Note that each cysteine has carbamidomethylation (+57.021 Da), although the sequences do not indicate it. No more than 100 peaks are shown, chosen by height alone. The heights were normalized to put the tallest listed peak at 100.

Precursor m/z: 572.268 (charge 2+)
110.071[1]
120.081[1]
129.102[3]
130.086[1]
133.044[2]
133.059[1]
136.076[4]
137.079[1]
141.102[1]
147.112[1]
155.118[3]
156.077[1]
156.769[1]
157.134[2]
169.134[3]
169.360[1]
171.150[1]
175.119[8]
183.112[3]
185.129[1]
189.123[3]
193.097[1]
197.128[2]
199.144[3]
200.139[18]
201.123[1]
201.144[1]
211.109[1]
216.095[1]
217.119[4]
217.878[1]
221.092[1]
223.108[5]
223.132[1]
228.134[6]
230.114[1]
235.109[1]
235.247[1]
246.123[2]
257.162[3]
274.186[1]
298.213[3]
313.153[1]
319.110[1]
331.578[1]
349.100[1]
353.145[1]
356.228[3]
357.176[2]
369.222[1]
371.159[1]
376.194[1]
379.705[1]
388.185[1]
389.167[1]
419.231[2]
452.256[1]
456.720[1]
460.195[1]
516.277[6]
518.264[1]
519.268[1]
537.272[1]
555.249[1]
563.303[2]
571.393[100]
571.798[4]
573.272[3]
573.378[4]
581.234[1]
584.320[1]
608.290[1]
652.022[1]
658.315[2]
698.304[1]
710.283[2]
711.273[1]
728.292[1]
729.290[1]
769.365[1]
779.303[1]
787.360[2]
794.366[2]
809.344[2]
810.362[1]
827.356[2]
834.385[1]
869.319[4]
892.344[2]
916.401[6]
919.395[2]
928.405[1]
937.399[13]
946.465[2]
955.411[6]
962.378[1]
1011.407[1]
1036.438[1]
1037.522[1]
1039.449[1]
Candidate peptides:
1. NLEEGHSSTVA - possible
Precursor neutral mass: 1142.521 Da
Fragment assignments: 200.139 [a2], 937.399 [b9-H2O], 955.411 [b9], 228.134 [b2], 916.401 [y9], 189.123 [y2], 658.315 [y7], 787.360 [y8], 357.176 [b3], 110.071 [imm H], 201.144 [a2 isotope], 211.109 [b2-NH3]

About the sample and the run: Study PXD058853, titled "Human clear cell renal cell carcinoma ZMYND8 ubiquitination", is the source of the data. The biological source of the sample is Homo sapiens. The study asks how the ubiquitin ligase adaptor SPOP modifies ZMYND8 in clear cell renal cell carcinoma and drives mTOR inhibitor resistance. For this dataset, tagged ZMYND8 was co-expressed with ubiquitin and SPOP in 293T cells and immunopurified (anti-HA or anti-Flag) to map ubiquitination sites. Recorded for this sample: strain: HEK293T; material: cell lysate immunoprecipitate; genotype: overexpression of tagged ZMYND8, ubiquitin and SPOP. Enzymatic digestion was performed using trypsin. Analysis was carried out on LTQ Orbitrap Elite. Note that fragments of known charge are reported as if singly charged.